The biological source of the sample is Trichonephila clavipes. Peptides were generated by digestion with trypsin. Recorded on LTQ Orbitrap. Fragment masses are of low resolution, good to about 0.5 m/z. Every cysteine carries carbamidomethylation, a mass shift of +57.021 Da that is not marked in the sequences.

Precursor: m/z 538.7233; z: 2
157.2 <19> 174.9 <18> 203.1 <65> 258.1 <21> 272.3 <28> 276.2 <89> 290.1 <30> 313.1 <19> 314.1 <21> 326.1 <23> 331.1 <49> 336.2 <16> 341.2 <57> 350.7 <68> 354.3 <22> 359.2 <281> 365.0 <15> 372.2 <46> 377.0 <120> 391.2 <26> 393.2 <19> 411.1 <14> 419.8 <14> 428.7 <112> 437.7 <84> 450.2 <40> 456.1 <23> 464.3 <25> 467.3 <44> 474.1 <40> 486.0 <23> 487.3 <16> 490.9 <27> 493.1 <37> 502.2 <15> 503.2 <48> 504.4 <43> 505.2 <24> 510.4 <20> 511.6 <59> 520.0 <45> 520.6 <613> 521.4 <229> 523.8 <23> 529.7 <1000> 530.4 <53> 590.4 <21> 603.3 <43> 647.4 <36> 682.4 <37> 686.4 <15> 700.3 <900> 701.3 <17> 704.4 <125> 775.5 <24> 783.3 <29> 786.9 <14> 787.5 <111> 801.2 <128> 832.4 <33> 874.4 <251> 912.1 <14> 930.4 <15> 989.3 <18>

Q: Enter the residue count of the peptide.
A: The peptide has 10 residues.

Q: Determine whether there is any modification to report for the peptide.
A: No modifications to list.

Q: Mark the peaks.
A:
* 203.1 = b2
* 258.1 = y2-H2O
* 272.3 = b3-H2O
* 276.2 = y2
* 290.1 = b3
* 350.7 = y6++
* 359.2 = b4-H2O
* 377.0 = b4
* 391.2 = y3
* 428.7 = y8-H2O++
* 437.7 = y8++
* 456.1 = b5-H2O
* 474.1 = b5
* 529.7 = precursor-H2O++
* 603.3 = y5
* 682.4 = y6-H2O
* 700.3 = y6
* 701.3 = y6 M+1
* 783.3 = b8-H2O
* 787.5 = y7
* 801.2 = b8
* 874.4 = y8
* 930.4 = b9

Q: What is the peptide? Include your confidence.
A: SDSSPPDDEK (99%)

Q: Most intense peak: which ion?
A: At m/z 529.7 the ion is precursor-H2O++, which denotes the whole peptide after loss of water.